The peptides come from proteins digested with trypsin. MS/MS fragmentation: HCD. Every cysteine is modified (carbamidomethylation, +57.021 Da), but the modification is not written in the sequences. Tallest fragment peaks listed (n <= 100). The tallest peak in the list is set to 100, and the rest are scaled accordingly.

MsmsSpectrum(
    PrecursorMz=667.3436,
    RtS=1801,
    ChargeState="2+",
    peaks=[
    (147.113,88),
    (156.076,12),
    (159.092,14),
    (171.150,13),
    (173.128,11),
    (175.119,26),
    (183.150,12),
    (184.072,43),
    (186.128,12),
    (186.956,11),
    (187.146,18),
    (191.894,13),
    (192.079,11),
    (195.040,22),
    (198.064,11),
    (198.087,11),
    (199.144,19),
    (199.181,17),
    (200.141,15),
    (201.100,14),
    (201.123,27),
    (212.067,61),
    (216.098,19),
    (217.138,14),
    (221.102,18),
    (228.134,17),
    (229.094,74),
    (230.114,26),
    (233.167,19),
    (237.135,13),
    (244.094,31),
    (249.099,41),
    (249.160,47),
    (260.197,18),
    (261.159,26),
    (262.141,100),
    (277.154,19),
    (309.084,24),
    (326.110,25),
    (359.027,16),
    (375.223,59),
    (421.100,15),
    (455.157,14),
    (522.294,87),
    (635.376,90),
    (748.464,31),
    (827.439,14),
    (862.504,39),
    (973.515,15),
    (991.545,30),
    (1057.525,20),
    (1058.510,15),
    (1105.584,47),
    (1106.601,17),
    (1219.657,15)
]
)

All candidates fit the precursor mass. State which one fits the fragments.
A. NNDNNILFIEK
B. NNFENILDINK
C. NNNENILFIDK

C, i.e. NNNENILFIDK. Count the b and y ions that match: 4 for A, 4 for B and 10 for C.

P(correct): 0.99
Annotated peaks:
147.113  y1
200.141  int(NI-CO)
201.100  a2
212.067  b2-NH3
216.098  int(NE-CO)
228.134  int(NI)
229.094  b2
233.167  int(LF-CO)
244.094  int(NE)
261.159  int(LF)
262.141  y2
326.110  b3-NH3
375.223  y3
455.157  b4-NH3
522.294  y4
635.376  y5
748.464  y6
862.504  y7
991.545  y8
1105.584  y9